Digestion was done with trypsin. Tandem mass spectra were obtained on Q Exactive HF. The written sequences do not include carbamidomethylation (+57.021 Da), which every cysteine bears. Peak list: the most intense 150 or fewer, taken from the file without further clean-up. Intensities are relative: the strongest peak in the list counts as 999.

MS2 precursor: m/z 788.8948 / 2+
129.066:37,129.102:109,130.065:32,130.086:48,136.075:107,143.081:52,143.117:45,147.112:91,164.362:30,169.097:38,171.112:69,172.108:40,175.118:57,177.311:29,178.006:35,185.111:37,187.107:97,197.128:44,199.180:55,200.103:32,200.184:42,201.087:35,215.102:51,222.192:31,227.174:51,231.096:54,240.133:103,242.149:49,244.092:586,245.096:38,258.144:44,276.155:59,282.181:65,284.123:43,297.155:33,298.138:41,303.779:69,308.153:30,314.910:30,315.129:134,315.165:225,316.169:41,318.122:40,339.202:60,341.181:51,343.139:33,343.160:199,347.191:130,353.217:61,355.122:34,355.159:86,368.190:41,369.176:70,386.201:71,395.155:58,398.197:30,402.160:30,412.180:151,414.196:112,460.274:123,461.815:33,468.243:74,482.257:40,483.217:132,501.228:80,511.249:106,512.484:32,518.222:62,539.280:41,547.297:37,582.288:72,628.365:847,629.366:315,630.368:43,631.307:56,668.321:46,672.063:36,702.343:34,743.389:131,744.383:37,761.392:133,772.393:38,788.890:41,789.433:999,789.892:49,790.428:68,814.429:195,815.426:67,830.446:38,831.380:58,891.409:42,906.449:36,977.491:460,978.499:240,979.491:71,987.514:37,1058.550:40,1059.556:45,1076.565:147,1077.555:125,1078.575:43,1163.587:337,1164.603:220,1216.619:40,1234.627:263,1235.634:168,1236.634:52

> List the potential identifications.
AGDVASVYADPALAEK
Posterior probability: 0.99

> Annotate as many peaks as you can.
b2 (129.07) | y1-H2O (129.10) | y1-NH3 (130.09) | immonium Y (136.08) | internal VA-CO (143.12) | y1 (147.11) | internal PA (169.10) | internal VA (171.11) | internal SV (187.11) | internal AE (201.09) | internal DV (215.10) | b3 (244.09) | b3 isotope (245.10) | y2-H2O (258.14) | y2 (276.16) | internal PAL (282.18) | internal ADP (284.12) | a4 (315.17) | a4 isotope (316.17) | b4 (343.16) | y3 (347.19) | internal PALA (353.22) | internal ADPA (355.16) | a5 (386.20) | b5 (414.20) | y4 (460.27) | internal PALAE (482.26) | b6-H2O (483.22) | b6 (501.23) | b7-H2O (582.29) | y6 (628.37) | y6 isotope (629.37) | y6 2nd isotope (630.37) | y7 (743.39) | parent++ (788.89) | y8 (814.43) | y8 isotope (815.43) | y9 (977.49) | y9 isotope (978.50) | y10-H2O (1058.55) | y10-H2O isotope (1059.56) | y10 (1076.57) | y11 (1163.59) | y12-H2O (1216.62) | y12 (1234.63) | y12 isotope (1235.63) | y12 2nd isotope (1236.63)

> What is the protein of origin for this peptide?
UDP-glucose 4-epimerase (LOC116288782, A0A6P8H534, Actinia tenebrosa), residues 301 to 316.

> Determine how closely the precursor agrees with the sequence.
The calculated m/z is 788.8963, so the error is -1.9 ppm.